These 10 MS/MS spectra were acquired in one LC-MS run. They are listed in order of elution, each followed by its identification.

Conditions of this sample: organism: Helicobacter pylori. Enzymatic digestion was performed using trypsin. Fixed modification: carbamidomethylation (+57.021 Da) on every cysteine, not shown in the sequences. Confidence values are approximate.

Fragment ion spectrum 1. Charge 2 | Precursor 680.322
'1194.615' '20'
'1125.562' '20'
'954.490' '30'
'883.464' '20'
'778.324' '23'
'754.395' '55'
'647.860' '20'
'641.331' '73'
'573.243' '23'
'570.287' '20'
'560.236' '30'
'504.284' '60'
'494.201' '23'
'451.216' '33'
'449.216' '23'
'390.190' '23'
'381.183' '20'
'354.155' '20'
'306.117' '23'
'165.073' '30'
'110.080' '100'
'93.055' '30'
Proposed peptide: M(+15.99)EEAEIHSEIR, 90%
Elemental formula: C55H90N16O22S | Calculated mass: 1358.6136 Da | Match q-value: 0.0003
Annotation:
'1194.615' '20' "none"
'1125.562' '20' "none"
'954.490' '30' "y8"
'883.464' '20' "y7"
'778.324' '23' "none"
'754.395' '55' "none"
'647.860' '20' "none"
'641.331' '73' "y5"
'573.243' '23' "none"
'570.287' '20' "none"
'560.236' '30' "none"
'504.284' '60' "y4"
'494.201' '23' "none"
'451.216' '33' "none"
'449.216' '23' "none"
'390.190' '23' "none"
'381.183' '20' "none"
'354.155' '20' "none"
'306.117' '23' "none"
'165.073' '30' "none"
'110.080' '100' "none"
'93.055' '30' "none"

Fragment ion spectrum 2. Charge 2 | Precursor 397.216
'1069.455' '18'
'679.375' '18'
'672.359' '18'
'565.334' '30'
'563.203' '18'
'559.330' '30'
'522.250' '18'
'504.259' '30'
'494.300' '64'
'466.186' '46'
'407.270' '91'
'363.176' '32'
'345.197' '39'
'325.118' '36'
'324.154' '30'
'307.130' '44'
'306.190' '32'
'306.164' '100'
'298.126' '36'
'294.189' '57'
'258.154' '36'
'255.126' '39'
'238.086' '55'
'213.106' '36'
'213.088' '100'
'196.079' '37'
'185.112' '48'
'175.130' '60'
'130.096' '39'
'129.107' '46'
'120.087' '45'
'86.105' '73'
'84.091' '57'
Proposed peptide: NNASLFK, 90%
Elemental formula: C35H56N10O11 | Calculated mass: 792.4130 Da | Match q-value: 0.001
Annotation:
'1069.455' '18' "none"
'679.375' '18' "y6"
'672.359' '18' "none"
'565.334' '30' "y5"
'563.203' '18' "none"
'559.330' '30' "none"
'522.250' '18' "none"
'504.259' '30' "none"
'494.300' '64' "y4"
'466.186' '46' "none"
'407.270' '91' "y3"
'363.176' '32' "none"
'345.197' '39' "none"
'325.118' '36' "none"
'324.154' '30' "none"
'307.130' '44' "none"
'306.190' '32' "none"
'306.164' '100' "none"
'298.126' '36' "none"
'294.189' '57' "none"
'258.154' '36' "none"
'255.126' '39' "none"
'238.086' '55' "none"
'213.106' '36' "none"
'213.088' '100' "none"
'196.079' '37' "none"
'185.112' '48' "none"
'175.130' '60' "none"
'130.096' '39' "none"
'129.107' '46' "none"
'120.087' '45' "none"
'86.105' '73' "none"
'84.091' '57' "none"

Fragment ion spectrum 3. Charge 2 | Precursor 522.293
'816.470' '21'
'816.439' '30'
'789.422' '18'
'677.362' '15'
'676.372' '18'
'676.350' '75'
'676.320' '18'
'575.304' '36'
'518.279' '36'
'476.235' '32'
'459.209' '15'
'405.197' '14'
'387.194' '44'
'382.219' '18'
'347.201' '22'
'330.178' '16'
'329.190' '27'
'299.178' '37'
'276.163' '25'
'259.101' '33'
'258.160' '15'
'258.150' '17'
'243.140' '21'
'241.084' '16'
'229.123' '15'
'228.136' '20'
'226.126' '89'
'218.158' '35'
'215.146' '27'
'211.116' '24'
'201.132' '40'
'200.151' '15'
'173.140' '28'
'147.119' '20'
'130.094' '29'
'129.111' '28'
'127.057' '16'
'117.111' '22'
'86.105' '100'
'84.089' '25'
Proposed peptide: VQNALLEEK, 90%
Elemental formula: C45H78N12O16 | Calculated mass: 1042.5659 Da | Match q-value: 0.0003
Annotation:
'816.470' '21' "none"
'816.439' '30' "y7"
'789.422' '18' "none"
'677.362' '15' "none"
'676.372' '18' "none"
'676.350' '75' "none"
'676.320' '18' "none"
'575.304' '36' "none"
'518.279' '36' "y4"
'476.235' '32' "none"
'459.209' '15' "none"
'405.197' '14' "y3"
'387.194' '44' "y3-H2O"
'382.219' '18' "none"
'347.201' '22' "none"
'330.178' '16' "none"
'329.190' '27' "none"
'299.178' '37' "none"
'276.163' '25' "none"
'259.101' '33' "none"
'258.160' '15' "none"
'258.150' '17' "y2-H2O"
'243.140' '21' "none"
'241.084' '16' "none"
'229.123' '15' "none"
'228.136' '20' "b2"
'226.126' '89' "none"
'218.158' '35' "none"
'215.146' '27' "none"
'211.116' '24' "none"
'201.132' '40' "none"
'200.151' '15' "none"
'173.140' '28' "none"
'147.119' '20' "none"
'130.094' '29' "none"
'129.111' '28' "none"
'127.057' '16' "none"
'117.111' '22' "none"
'86.105' '100' "none"
'84.089' '25' "none"

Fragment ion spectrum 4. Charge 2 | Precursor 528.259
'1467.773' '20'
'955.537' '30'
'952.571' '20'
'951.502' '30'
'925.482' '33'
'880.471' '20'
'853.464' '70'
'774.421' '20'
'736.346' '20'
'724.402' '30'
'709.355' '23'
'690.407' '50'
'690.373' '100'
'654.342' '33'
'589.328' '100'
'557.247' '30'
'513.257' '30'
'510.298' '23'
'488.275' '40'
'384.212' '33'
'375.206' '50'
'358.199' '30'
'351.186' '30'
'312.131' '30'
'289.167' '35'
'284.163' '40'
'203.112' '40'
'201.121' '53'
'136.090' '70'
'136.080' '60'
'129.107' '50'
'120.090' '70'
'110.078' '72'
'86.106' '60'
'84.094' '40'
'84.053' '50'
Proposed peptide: DSYTTLAER, 90%
Elemental formula: C44H70N12O18 | Calculated mass: 1054.4931 Da | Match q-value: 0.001
Annotation:
'1467.773' '20' "none"
'955.537' '30' "none"
'952.571' '20' "none"
'951.502' '30' "none"
'925.482' '33' "none"
'880.471' '20' "none"
'853.464' '70' "none"
'774.421' '20' "none"
'736.346' '20' "none"
'724.402' '30' "none"
'709.355' '23' "none"
'690.407' '50' "none"
'690.373' '100' "y6"
'654.342' '33' "none"
'589.328' '100' "y5"
'557.247' '30' "none"
'513.257' '30' "none"
'510.298' '23' "none"
'488.275' '40' "y4"
'384.212' '33' "none"
'375.206' '50' "none"
'358.199' '30' "none"
'351.186' '30' "none"
'312.131' '30' "none"
'289.167' '35' "none"
'284.163' '40' "none"
'203.112' '40' "none"
'201.121' '53' "none"
'136.090' '70' "none"
'136.080' '60' "none"
'129.107' '50' "none"
'120.090' '70' "none"
'110.078' '72' "none"
'86.106' '60' "none"
'84.094' '40' "none"
'84.053' '50' "none"

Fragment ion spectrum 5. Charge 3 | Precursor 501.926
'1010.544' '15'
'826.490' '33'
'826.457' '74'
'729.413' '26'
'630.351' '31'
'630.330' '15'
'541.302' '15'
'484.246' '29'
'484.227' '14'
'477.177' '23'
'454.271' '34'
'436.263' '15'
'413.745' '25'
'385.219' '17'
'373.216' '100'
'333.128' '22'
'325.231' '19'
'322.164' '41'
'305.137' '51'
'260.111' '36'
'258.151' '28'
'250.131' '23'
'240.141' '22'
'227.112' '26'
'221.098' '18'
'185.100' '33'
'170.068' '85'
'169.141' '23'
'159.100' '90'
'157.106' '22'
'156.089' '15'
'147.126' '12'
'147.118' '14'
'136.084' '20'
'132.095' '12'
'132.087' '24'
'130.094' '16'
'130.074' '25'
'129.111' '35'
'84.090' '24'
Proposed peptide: WYGSPSPVKEPEK, 90%
Elemental formula: C70H102N16O21 | Calculated mass: 1502.7405 Da | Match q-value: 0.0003
Annotation:
'1010.544' '15' "y9"
'826.490' '33' "none"
'826.457' '74' "y7"
'729.413' '26' "y6"
'630.351' '31' "y5"
'630.330' '15' "none"
'541.302' '15' "none"
'484.246' '29' "y4-H2O"
'484.227' '14' "none"
'477.177' '23' "none"
'454.271' '34' "none"
'436.263' '15' "none"
'413.745' '25' "y7^2+"
'385.219' '17' "none"
'373.216' '100' "none"
'333.128' '22' "none"
'325.231' '19' "none"
'322.164' '41' "none"
'305.137' '51' "none"
'260.111' '36' "none"
'258.151' '28' "none"
'250.131' '23' "none"
'240.141' '22' "none"
'227.112' '26' "none"
'221.098' '18' "none"
'185.100' '33' "none"
'170.068' '85' "none"
'169.141' '23' "none"
'159.100' '90' "none"
'157.106' '22' "none"
'156.089' '15' "none"
'147.126' '12' "none"
'147.118' '14' "none"
'136.084' '20' "none"
'132.095' '12' "none"
'132.087' '24' "none"
'130.094' '16' "none"
'130.074' '25' "none"
'129.111' '35' "none"
'84.090' '24' "none"

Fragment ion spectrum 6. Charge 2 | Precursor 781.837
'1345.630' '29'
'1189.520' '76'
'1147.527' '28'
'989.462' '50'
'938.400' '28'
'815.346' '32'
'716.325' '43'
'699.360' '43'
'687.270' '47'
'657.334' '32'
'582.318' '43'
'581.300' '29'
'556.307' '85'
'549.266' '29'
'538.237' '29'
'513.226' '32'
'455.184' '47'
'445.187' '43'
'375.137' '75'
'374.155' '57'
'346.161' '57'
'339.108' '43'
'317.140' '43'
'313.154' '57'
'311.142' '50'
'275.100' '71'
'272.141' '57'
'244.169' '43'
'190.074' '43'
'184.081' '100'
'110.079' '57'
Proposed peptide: GCGVCVDVCPTNPK, 90%
Elemental formula: C62H103N19O22S3 | Calculated mass: 1561.6687 Da | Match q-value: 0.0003
Annotation:
'1345.630' '29' "y12"
'1189.520' '76' "y10"
'1147.527' '28' "none"
'989.462' '50' "none"
'938.400' '28' "none"
'815.346' '32' "none"
'716.325' '43' "y6"
'699.360' '43' "none"
'687.270' '47' "none"
'657.334' '32' "none"
'582.318' '43' "none"
'581.300' '29' "none"
'556.307' '85' "y5"
'549.266' '29' "none"
'538.237' '29' "none"
'513.226' '32' "none"
'455.184' '47' "none"
'445.187' '43' "none"
'375.137' '75' "none"
'374.155' '57' "b4"
'346.161' '57' "none"
'339.108' '43' "none"
'317.140' '43' "none"
'313.154' '57' "none"
'311.142' '50' "none"
'275.100' '71' "none"
'272.141' '57' "none"
'244.169' '43' "y2"
'190.074' '43' "none"
'184.081' '100' "none"
'110.079' '57' "none"

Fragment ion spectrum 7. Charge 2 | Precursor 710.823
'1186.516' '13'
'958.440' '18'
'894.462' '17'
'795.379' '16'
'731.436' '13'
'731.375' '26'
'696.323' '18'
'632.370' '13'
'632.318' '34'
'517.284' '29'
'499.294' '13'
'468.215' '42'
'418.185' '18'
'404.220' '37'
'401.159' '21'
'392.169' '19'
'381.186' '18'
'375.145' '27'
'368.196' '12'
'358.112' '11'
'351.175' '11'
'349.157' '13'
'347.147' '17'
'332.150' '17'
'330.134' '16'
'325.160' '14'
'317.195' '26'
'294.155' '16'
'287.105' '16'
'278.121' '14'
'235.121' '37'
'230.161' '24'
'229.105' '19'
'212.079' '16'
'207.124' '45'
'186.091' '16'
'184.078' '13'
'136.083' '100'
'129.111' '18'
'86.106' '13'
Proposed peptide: YANNYVDLSSM(+15.99)K, 90%
Elemental formula: C61H93N15O22S | Calculated mass: 1419.6340 Da | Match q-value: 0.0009
Annotation:
'1186.516' '13' "none"
'958.440' '18' "y8"
'894.462' '17' "y8-CH4SO"
'795.379' '16' "y7"
'731.436' '13' "none"
'731.375' '26' "none"
'696.323' '18' "y6"
'632.370' '13' "none"
'632.318' '34' "none"
'517.284' '29' "none"
'499.294' '13' "none"
'468.215' '42' "y4"
'418.185' '18' "none"
'404.220' '37' "none"
'401.159' '21' "none"
'392.169' '19' "none"
'381.186' '18' "y3"
'375.145' '27' "none"
'368.196' '12' "none"
'358.112' '11' "none"
'351.175' '11' "none"
'349.157' '13' "b3"
'347.147' '17' "none"
'332.150' '17' "none"
'330.134' '16' "none"
'325.160' '14' "none"
'317.195' '26' "none"
'294.155' '16' "none"
'287.105' '16' "none"
'278.121' '14' "none"
'235.121' '37' "none"
'230.161' '24' "none"
'229.105' '19' "none"
'212.079' '16' "none"
'207.124' '45' "none"
'186.091' '16' "none"
'184.078' '13' "none"
'136.083' '100' "none"
'129.111' '18' "none"
'86.106' '13' "none"

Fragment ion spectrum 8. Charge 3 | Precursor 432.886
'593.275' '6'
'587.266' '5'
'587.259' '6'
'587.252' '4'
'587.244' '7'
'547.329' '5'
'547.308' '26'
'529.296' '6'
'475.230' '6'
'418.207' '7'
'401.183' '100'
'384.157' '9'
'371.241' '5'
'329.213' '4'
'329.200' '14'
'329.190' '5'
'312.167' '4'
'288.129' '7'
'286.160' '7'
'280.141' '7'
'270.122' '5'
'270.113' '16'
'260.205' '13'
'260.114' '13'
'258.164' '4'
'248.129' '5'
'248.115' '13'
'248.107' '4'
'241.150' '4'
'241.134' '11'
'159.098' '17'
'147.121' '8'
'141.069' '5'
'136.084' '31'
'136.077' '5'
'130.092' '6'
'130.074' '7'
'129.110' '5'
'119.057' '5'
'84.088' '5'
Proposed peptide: REDWYGTELK, 85%
Elemental formula: C58H85N15O19 | Calculated mass: 1295.6146 Da | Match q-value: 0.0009
Annotation:
'593.275' '6' "none"
'587.266' '5' "none"
'587.259' '6' "b4"
'587.252' '4' "none"
'587.244' '7' "none"
'547.329' '5' "none"
'547.308' '26' "y5"
'529.296' '6' "y5-H2O"
'475.230' '6' "none"
'418.207' '7' "none"
'401.183' '100' "b3"
'384.157' '9' "b3-NH3"
'371.241' '5' "none"
'329.213' '4' "none"
'329.200' '14' "none"
'329.190' '5' "none"
'312.167' '4' "none"
'288.129' '7' "none"
'286.160' '7' "none"
'280.141' '7' "none"
'270.122' '5' "none"
'270.113' '16' "none"
'260.205' '13' "none"
'260.114' '13' "none"
'258.164' '4' "none"
'248.129' '5' "none"
'248.115' '13' "none"
'248.107' '4' "none"
'241.150' '4' "none"
'241.134' '11' "none"
'159.098' '17' "none"
'147.121' '8' "none"
'141.069' '5' "none"
'136.084' '31' "none"
'136.077' '5' "Imm-Y"
'130.092' '6' "none"
'130.074' '7' "none"
'129.110' '5' "none"
'119.057' '5' "none"
'84.088' '5' "none"

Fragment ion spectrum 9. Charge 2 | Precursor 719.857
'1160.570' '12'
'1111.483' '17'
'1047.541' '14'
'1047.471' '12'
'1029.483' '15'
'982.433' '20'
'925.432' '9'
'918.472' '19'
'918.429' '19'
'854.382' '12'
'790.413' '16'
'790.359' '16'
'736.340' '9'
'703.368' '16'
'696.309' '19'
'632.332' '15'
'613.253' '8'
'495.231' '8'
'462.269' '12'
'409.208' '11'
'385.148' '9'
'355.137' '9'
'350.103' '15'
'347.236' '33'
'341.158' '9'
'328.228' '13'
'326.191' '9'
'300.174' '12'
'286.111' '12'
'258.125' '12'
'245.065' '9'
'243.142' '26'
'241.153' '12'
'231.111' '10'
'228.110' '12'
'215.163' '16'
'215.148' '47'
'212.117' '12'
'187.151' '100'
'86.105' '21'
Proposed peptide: TLLEGASASM(+15.99)DSLK, 90%
Elemental formula: C59H103N15O24S | Calculated mass: 1437.7021 Da | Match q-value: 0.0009
Annotation:
'1160.570' '12' "y12-CH4SO"
'1111.483' '17' "y11"
'1047.541' '14' "none"
'1047.471' '12' "none"
'1029.483' '15' "none"
'982.433' '20' "y10"
'925.432' '9' "y9"
'918.472' '19' "none"
'918.429' '19' "none"
'854.382' '12' "y8"
'790.413' '16' "none"
'790.359' '16' "none"
'736.340' '9' "none"
'703.368' '16' "none"
'696.309' '19' "y6"
'632.332' '15' "none"
'613.253' '8' "none"
'495.231' '8' "none"
'462.269' '12' "none"
'409.208' '11' "none"
'385.148' '9' "none"
'355.137' '9' "none"
'350.103' '15' "none"
'347.236' '33' "none"
'341.158' '9' "none"
'328.228' '13' "b3"
'326.191' '9' "none"
'300.174' '12' "none"
'286.111' '12' "none"
'258.125' '12' "none"
'245.065' '9' "none"
'243.142' '26' "none"
'241.153' '12' "none"
'231.111' '10' "none"
'228.110' '12' "none"
'215.163' '16' "none"
'215.148' '47' "none"
'212.117' '12' "none"
'187.151' '100' "none"
'86.105' '21' "none"

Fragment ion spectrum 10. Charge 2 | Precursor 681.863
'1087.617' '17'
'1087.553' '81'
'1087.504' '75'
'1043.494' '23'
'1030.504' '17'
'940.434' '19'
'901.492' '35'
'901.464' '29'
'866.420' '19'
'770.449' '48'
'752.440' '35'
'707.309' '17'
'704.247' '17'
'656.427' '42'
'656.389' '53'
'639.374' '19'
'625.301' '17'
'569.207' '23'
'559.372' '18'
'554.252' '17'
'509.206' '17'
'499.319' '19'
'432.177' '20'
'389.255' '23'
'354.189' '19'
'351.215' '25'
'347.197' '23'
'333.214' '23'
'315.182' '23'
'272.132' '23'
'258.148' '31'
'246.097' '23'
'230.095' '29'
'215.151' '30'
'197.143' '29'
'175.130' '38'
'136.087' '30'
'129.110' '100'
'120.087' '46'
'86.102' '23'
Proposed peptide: FKGEMNPGITLR, 90%
Elemental formula: C60H99N17O17S | Calculated mass: 1361.7126 Da | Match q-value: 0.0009
Annotation:
'1087.617' '17' "none"
'1087.553' '81' "y10"
'1087.504' '75' "none"
'1043.494' '23' "none"
'1030.504' '17' "none"
'940.434' '19' "none"
'901.492' '35' "y8"
'901.464' '29' "none"
'866.420' '19' "none"
'770.449' '48' "y7"
'752.440' '35' "y7-H2O"
'707.309' '17' "b6"
'704.247' '17' "none"
'656.427' '42' "none"
'656.389' '53' "none"
'639.374' '19' "y6-NH3"
'625.301' '17' "none"
'569.207' '23' "none"
'559.372' '18' "none"
'554.252' '17' "none"
'509.206' '17' "none"
'499.319' '19' "none"
'432.177' '20' "none"
'389.255' '23' "y3"
'354.189' '19' "none"
'351.215' '25' "none"
'347.197' '23' "none"
'333.214' '23' "none"
'315.182' '23' "b3-H2O"
'272.132' '23' "none"
'258.148' '31' "none"
'246.097' '23' "none"
'230.095' '29' "none"
'215.151' '30' "none"
'197.143' '29' "none"
'175.130' '38' "none"
'136.087' '30' "none"
'129.110' '100' "none"
'120.087' '46' "none"
'86.102' '23' "none"